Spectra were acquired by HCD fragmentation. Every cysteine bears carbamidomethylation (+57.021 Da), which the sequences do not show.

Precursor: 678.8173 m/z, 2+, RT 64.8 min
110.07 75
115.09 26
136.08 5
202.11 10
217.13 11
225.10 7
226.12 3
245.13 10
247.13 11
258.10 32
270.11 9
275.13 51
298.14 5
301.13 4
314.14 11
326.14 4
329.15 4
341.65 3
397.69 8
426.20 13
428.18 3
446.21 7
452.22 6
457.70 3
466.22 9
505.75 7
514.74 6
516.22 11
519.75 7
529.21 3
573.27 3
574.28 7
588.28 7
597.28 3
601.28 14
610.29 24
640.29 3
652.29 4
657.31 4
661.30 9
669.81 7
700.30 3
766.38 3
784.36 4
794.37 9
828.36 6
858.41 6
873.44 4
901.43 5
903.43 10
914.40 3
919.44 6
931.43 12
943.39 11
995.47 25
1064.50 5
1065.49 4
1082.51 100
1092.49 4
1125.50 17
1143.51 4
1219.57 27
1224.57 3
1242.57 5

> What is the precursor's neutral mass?
1355.620 Da, obtained as 2 × (m/z − 1.00728).

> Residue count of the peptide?
It contains 10 residues.

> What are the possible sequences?
HHSHREFPFY
Confidence: secure, 99%

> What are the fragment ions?
y2 +FY at 329.15, y3 +P at 426.20, y4 +F at 573.27, y6 +RE at 858.41, y7 +H at 995.47, y8 +S at 1082.51, y9 +H at 1219.57, y9^2 at 610.29, b2 +HH at 275.13, b6 at 784.36, b7 +F at 931.43, b7^2 at 466.22, b8^2 +P at 514.74, b9^2 +F at 588.28, y8-18 at 1064.50, y8-17 at 1065.49, y9-18^2 at 601.28, b7-17 at 914.40, b7-17^2 at 457.70, a2 at 247.13, a7 at 903.43, prec-18^2 at 669.81, int(FP-28) at 217.13, int(HS) at 225.10, int(FP) at 245.13, immonium H at 110.07, immonium Y at 136.08